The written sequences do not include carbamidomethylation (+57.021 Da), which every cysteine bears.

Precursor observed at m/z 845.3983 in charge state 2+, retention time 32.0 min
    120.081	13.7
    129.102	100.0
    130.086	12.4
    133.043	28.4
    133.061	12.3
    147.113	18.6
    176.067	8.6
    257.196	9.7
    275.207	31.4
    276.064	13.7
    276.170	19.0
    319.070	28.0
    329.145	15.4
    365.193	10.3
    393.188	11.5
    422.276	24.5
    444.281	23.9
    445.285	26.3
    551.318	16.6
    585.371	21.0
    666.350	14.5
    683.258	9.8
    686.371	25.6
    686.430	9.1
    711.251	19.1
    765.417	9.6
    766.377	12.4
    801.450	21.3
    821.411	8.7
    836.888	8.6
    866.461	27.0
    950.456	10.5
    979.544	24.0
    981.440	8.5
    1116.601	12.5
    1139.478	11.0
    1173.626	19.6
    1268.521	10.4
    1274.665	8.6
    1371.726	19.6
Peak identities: y1 at 147.113; y2 at 275.207; y3 at 422.276; y4 at 551.318; y5 at 666.350; y6 at 765.417; y7 at 866.461; y8 at 979.544; y9 at 1116.601; y10 at 1173.626; y11 at 1274.665; y12 at 1371.726; y12^2 at 686.371; y13^2 at 766.377; b2 at 319.070; b6 at 711.251; b10 at 1139.478; b11 at 1268.521; y1-H2O at 129.102; y1-NH3 at 130.086; y2-H2O at 257.196; a6 at 683.258; parent-NH3^2 at 836.888; int(FK) at 276.170; int(PTGH) at 393.188; imm. F at 120.081; imm. C(cam) at 133.043
First choice: (carb)-DCPTGHLTVDEFKK
ID confidence: secure
Could also be: none
Mods: carbamylation on the N-terminus
Calculated mass: 1688.7828 Da
Error: -0.5 ppm
Matched intensity: 74%
Cleavages seen: 13 of 13
Species: Homo sapiens
Order not fixed by the main ion series: none

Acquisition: The specimen is from Homo sapiens. Proteins were proteolysed with trypsin. Peptide fragmentation: HCD.